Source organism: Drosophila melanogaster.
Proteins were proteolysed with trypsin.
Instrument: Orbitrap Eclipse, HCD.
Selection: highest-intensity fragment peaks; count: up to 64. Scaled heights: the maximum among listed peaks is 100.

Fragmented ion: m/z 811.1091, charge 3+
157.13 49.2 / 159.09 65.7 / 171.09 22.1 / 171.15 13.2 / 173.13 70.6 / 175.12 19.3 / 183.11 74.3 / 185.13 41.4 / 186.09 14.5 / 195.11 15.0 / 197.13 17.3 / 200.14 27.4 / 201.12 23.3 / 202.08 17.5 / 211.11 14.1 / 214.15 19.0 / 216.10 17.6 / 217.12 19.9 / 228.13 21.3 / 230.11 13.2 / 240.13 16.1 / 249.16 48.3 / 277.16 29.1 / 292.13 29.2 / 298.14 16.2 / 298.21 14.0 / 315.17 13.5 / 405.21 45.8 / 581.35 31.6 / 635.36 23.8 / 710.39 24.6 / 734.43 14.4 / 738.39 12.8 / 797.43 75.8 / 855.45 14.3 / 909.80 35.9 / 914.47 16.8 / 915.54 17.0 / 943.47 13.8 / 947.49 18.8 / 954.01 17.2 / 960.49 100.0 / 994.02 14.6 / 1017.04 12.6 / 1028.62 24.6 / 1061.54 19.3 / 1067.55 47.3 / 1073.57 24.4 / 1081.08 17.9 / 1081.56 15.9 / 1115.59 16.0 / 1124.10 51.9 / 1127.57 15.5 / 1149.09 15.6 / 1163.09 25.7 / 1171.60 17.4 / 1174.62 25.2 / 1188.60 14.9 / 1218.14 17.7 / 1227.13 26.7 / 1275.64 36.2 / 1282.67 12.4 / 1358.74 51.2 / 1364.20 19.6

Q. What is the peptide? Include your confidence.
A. AIIFSRLGGIQSDIYSEGLHVR (99%)

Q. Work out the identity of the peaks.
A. 960.49 (y8) | 797.43 (y7) | 1124.10 (y20(2+)) | 1358.74 (b13) | 157.13 (a2) | 1067.55 (y19(2+)) | 185.13 (b2) | 1275.64 (y11) | 581.35 (y5) | 710.39 (y6) | 1028.62 (b10) | 1073.57 (y9) | 228.13 (int LGG) | 175.12 (y1) | 915.54 (b9) | 1115.59 (y20-17(2+)) | 1188.60 (y10) | 994.02 (y18(2+)) | 298.21 (b3)

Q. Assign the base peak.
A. The ion y8 gives the peak at m/z 960.49; it corresponds to the last 8 residues (YSEGLHVR), charge 1+.